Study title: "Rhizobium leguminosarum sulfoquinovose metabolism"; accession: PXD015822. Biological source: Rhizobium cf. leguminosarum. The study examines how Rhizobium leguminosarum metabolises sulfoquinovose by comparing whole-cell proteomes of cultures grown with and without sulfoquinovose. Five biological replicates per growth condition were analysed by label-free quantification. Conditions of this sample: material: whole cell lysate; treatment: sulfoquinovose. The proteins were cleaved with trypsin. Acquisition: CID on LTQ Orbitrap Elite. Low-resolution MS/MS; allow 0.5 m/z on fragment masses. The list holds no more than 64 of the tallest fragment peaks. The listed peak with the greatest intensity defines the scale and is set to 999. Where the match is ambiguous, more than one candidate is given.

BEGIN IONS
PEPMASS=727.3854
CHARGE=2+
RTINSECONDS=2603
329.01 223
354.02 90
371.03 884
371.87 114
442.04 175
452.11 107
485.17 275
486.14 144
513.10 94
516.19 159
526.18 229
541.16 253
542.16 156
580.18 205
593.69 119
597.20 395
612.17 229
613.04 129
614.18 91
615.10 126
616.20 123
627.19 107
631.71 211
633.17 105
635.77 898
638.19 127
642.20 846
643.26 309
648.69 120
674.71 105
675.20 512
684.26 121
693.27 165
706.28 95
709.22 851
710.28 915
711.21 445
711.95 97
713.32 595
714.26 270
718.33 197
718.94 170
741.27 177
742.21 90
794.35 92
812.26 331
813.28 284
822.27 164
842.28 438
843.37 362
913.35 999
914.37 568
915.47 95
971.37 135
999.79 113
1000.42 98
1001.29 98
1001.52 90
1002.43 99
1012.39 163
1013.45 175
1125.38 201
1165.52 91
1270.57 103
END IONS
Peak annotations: 371.03 is b4 | 371.87 is b4 13C | 442.04 is b5 | 513.10 is a6 | 541.16 is b6 | 612.17 is b7 | 627.19 is y13++ | 642.20 is y6 | 643.26 is y6 13C | 713.32 is y7 | 714.26 is y7 13C | 718.33 is precursor-H2O++ | 741.27 is b8 | 742.21 is b8 13C | 794.35 is b9-H2O | 812.26 is b9 | 842.28 is y8 | 913.35 is y9 | 914.37 is y9 13C | 1012.39 is y10
Possible peptides:
1) AEVAAVAEAPVAEAR (confidence 99%)
Molecular formula: C62H104N18O22 | Mass error: -0.7 ppm | Explained intensity: 42% | Bonds covered: 7 of 14 | Protein match: HlyD family secretion protein (HLI17_04805, A0A7Y2R1R2) | Position in protein: 24-38 | Residues the ladder does not order: A1-E2, V3-A4, P10-R15